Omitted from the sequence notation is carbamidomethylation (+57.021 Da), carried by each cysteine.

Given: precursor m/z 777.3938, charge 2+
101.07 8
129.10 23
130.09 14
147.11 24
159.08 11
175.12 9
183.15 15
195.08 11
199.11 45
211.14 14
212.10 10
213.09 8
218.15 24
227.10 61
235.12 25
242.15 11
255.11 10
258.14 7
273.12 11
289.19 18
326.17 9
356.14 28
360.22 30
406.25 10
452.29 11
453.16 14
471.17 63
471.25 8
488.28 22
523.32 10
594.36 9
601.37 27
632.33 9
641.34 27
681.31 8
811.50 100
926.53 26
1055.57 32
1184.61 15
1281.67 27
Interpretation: ASNPEEDPILQAAAK
Assignment confidence: almost certain
Modifications: none; Calculated monoisotopic mass: 1552.7733 Da; Precursor error: -0.2 ppm; Intensity explained: 92%; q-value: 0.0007; Cleavage: one end was not made by the enzyme; Stretches of unproven order: A1-S2, P8-I9
Peaks accounted for:
- 101.07: imm(Q)
- 129.10: y1-H2O
- 130.09: y1-NH3
- 147.11: y1
- 159.08: b2
- 183.15: int(PI-CO)
- 199.11: int(PE-CO)
- 211.14: int(PI)
- 212.10: int(NP)
- 213.09: int(DP)
- 218.15: y2
- 227.10: int(PE)
- 242.15: int(LQ)
- 255.11: b3-H2O
- 273.12: b3
- 289.19: y3
- 326.17: int(DPI)
- 356.14: int(PEE)
- 360.22: y4
- 406.25: y8++
- 452.29: int(PILQ)
- 471.17: int(PEED)
- 471.25: y5-NH3
- 488.28: y5
- 523.32: int(PILQA)
- 594.36: int(PILQAA)
- 601.37: y6
- 632.33: y12-H2O++
- 641.34: y12++
- 681.31: int(PEEDPI)
- 811.50: y8
- 926.53: y9
- 1055.57: y10
- 1184.61: y11
- 1281.67: y12

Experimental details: Taxonomy: Synechococcus elongatus PCC 7942 = FACHB-805. Experimental condition: strain: PCC 7942; material: isolated thylakoid membranes; genotype: wild type; medium: BG11; treatment: growth light (40 µmol photons m-2 s-1); time: 14 days. The protein sample was treated with trypsin for digestion. MS instrument: Q Exactive.